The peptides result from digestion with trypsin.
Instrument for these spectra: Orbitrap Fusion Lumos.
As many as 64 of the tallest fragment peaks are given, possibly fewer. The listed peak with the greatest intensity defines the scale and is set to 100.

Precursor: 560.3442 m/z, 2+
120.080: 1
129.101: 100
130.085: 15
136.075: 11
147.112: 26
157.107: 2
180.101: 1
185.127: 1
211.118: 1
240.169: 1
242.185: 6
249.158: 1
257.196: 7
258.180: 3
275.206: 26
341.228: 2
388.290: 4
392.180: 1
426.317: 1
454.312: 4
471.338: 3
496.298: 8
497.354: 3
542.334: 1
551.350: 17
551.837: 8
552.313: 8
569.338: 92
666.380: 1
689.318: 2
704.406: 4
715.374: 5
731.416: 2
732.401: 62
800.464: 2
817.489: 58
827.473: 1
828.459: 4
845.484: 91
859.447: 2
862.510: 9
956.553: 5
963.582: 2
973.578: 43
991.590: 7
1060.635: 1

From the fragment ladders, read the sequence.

With a charge of 2+, the precursor at m/z 560.3442 amounts to 1118.674 Da as a neutral molecule.

For the y series, read from the C-terminus and start from water plus a proton (19.018):
y1 147.112: +128.094 = K
y2 275.206: +128.094 = K
y3 388.290: +113.084 = L/I
y4 551.350: +163.060 = Y
y5 666.380: +115.030 = D
y? 963.582: +297.202 = a gap, left open
MH+ minus the last y ion: 156.10 = R

We read the b series from the N-terminus, starting from a proton (1.007):
b? 341.228: +340.221 = a gap, left open
b? 454.312: +113.084 = L/I
b? 569.338: +115.026 = D
b? 732.401: +163.063 = Y
b? 845.484: +113.083 = L/I
b? 973.578: +128.094 = K
The gap from the last b ion to the whole peptide (MH+, less water) is 128.09, which corresponds to K

Across the two ladders, b 341.228 to the complement of y 963.582: 184.12 = a gap that fits A + L/I (order open)

Putting the steps together: R<gap 184.12>LDYLKK. This is not a full sequence. Read L as L or I.

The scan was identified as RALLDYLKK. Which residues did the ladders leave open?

AL accounts for the 184.12 gap (calc. 184.121).
Peptide mass: 1118.681 Da (calculated).

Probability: 0.99
What each peak is: 147.11 [y1+]; 275.21 [y2+]; 388.29 [y3+]; 551.35 [y4+]; 666.38 [y5+]; 963.58 [y8+]; 341.23 [b3+]; 454.31 [b4+]; 569.34 [b5+]; 732.40 [b6+]; 845.48 [b7+]; 973.58 [b8+]; 129.10 [y1-H2O+]; 130.09 [y1-NH3+]; 257.20 [y2-H2O+]; 258.18 [y2-NH3+]; 211.12 [b2-NH3+]; 552.31 [b5-NH3+]; 715.37 [b6-NH3+]; 827.47 [b7-H2O+]; 828.46 [b7-NH3+]; 956.55 [b8-NH3+]; 426.32 [a4+]; 704.41 [a6+]; 817.49 [a7+]; 551.84 [p-NH3++]; 185.13 [internal AL]; 242.19 [internal LK]; 392.18 [internal LDY]; 136.08 [Imm-Y]